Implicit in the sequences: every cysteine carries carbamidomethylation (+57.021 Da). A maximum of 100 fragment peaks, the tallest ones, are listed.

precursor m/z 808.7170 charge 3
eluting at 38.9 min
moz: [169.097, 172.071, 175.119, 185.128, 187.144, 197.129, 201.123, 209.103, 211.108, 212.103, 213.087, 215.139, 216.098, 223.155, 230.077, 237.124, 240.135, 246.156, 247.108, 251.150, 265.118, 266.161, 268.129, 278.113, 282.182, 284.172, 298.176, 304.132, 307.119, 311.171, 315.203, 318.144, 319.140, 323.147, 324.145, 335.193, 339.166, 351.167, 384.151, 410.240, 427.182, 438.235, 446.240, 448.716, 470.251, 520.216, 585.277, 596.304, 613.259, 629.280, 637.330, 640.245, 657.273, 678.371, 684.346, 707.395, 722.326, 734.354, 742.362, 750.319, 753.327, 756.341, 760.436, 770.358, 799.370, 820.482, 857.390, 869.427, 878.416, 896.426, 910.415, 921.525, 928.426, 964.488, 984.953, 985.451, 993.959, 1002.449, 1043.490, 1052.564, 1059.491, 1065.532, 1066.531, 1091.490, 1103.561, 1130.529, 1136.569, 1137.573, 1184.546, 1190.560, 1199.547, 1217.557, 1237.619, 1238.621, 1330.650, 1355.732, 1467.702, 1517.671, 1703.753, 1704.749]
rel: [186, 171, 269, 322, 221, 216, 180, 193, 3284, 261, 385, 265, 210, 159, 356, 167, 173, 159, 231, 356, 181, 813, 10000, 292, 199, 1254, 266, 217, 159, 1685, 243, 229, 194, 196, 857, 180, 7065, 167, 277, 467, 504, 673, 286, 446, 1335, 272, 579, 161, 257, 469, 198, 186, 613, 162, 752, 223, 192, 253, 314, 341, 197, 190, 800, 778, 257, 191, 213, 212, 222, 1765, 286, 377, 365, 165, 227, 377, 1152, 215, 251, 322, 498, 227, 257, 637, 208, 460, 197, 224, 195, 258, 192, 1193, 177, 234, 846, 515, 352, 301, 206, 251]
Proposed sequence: IN(-nh3)GAVGNYNAHLSAYPDVDWHK, probability 75%
Measured neutral mass: 2423.129 Da
Explained peaks:
172.071 int. GN
201.123 int. LS
209.103 int. AH
211.108 b2
213.087 int. PD
223.155 int. HL-CO
240.135 a3
251.150 int. HL
266.161 y2-H2O
268.129 b3
278.113 int. NY
284.172 y2
311.171 a4
323.147 int. NAH
324.145 int. WH
339.166 b4
410.240 a5
427.182 int. PDVD
438.235 b5
448.716 y7++
470.251 y3
585.277 y4
613.259 int. PDVDW
684.346 y5
734.354 y12++
750.319 int. PDVDWH
799.370 y6
878.416 y7-H2O
896.426 y7
984.953 y17-H2O++
985.451 y17-NH3++
993.959 y17++
1043.490 y18++
1059.491 y8
1130.529 y9
1190.560 b12-NH3
1199.547 y10-H2O
1217.557 y10
1330.650 y11
1467.702 y12

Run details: This one is from Aliivibrio salmonicida LFI1238. Experimental condition: strain: LFI1238; medium: minimal medium with 1% beta-chitin as sole carbon source; time: mid-exponential phase. Cleaved with trypsin. Acquired on Q Exactive with HCD.